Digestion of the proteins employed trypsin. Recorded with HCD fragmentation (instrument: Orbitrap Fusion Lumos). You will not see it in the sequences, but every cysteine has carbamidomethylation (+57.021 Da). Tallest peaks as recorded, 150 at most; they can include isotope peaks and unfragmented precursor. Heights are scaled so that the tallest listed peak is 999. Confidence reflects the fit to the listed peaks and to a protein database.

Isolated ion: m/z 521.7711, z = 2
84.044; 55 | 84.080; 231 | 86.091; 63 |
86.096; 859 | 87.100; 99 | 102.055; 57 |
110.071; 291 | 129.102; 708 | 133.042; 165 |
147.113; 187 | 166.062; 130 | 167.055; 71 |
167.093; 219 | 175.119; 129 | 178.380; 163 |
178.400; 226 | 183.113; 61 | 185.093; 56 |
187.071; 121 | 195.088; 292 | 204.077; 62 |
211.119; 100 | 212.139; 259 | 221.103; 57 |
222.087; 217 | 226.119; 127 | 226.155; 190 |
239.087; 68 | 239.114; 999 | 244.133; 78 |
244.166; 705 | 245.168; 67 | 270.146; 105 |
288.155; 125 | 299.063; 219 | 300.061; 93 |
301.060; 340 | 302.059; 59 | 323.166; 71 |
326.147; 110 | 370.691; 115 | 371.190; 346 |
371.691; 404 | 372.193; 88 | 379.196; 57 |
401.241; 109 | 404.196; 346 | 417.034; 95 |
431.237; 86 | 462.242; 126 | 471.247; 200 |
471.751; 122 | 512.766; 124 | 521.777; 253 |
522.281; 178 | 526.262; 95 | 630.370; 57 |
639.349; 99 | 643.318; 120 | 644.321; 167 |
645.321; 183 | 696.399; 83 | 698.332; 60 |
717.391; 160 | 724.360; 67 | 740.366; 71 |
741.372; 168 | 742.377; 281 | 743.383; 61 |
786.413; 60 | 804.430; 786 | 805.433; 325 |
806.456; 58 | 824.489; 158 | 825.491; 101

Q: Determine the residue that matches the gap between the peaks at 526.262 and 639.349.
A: Gap of 113.087 observed, consistent with residue mass 113.084 for leucine or isoleucine (L/I).

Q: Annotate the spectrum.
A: imm(K-NH3) 84.080, imm(L/I) 86.096, imm(L/I) M+1 87.100, imm(H) 110.071, y1-H2O 129.102, imm(C(cam)) 133.042, y1 147.113, a2 211.119, b2-H2O 221.103, y2-H2O 226.155, b2 239.114, y2 244.166, y2 M+1 245.168, int(SSL-H2O) 270.146, int(SSL) 288.155, b3 326.147, int(SSLL) 401.241, y3 404.196, y8-H2O++ 462.242, y8++ 471.247, y8++ M+1 471.751, prec-H2O++ 512.766, b5 526.262, y5 630.370, b6 639.349, y6 717.391, y7-H2O 786.413, y7 804.430, y7 M+1 805.433

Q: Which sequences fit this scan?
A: THSSLLCPK [secure]